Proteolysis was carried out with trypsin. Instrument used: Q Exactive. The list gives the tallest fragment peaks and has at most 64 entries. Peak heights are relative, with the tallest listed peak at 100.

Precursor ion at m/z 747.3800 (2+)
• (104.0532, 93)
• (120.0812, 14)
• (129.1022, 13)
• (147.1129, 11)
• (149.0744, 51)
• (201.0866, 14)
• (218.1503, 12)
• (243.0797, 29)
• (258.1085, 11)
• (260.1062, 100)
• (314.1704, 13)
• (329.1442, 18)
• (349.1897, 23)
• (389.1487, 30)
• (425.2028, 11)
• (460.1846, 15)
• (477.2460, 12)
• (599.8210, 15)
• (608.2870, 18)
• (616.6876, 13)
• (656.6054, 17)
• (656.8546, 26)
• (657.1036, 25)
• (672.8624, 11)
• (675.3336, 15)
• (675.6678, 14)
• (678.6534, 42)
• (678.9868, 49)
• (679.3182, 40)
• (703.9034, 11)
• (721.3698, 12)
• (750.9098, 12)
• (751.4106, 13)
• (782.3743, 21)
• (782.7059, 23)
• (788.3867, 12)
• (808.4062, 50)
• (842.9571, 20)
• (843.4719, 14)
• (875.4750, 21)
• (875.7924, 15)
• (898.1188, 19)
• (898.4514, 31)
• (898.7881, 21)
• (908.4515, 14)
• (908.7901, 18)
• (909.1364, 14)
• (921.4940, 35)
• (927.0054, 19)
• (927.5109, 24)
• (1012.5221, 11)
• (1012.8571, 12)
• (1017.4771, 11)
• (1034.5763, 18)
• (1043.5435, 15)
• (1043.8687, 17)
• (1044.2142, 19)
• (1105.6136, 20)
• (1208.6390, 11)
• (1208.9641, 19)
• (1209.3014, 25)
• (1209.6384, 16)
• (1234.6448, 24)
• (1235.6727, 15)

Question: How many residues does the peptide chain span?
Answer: The peptide is 13 residues long.

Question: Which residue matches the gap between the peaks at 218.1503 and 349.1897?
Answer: Taking the difference yields 131.0394, in agreement with methionine (M), residue mass 131.0405.

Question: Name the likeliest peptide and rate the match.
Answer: MQEALISLMQMAK, 0.99

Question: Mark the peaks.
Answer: 260.1062 [b2], 104.0532 [M immonium], 808.4062 [y7], 921.4940 [y8], 389.1487 [b3], 243.0797 [b2-NH3], 1234.6448 [y11], 349.1897 [y3], 1105.6136 [y10], 1034.5763 [y9], 608.2870 [y5], 329.1442 [internal QEA], 460.1846 [b4], 129.1022 [y1-H2O], 314.1704 [internal EAL], 477.2460 [y4], 218.1503 [y2], 721.3698 [y6], 672.8624 [y12-H2O²⁺], 147.1129 [y1]

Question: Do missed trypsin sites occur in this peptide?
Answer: No site was missed.

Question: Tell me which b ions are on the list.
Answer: b2, b3 and b4.